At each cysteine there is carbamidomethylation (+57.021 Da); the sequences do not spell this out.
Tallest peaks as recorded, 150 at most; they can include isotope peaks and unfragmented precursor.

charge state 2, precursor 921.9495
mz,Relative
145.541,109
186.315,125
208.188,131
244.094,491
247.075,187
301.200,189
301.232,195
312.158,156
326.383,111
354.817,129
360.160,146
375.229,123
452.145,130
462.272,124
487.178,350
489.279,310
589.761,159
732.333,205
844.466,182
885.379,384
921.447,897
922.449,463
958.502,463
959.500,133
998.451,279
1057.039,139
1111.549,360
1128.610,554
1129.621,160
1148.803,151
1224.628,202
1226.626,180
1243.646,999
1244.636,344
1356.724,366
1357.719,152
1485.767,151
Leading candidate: DQNEIDGLNNQINSLR, probability 99%
Chemical formula: C74H123N25O30
Calculated mass: 1841.8868 Da
Error: -1.3 ppm
Matched intensity: 46%
Bonds covered: 9 of 15
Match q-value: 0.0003
Protein match: Putative immunoreactive 43 kDa antigen PG32 (PBR_2501, D8DZE1)
Residues: 217-232
Neutral mass: 1841.884 Da
Residues whose order the peaks leave open: D1-Q2, G7-L8, N10-I12, S14-R16
Explained peaks: 1243.65 [y11], 1128.61 [y10], 244.09 [b2], 958.50 [y8], 1356.72 [y12], 487.18 [b4], 489.28 [y4], 844.47 [y7], 1226.63 [y11-NH3], 1129.62 [y10 iso1], 1357.72 [y12 iso1], 1485.77 [y13], 959.50 [y8 iso1], 375.23 [y3]

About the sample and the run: Species: Segatella baroniae B14. Proteins were proteolysed with trypsin. Acquisition: HCD on Q Exactive HF.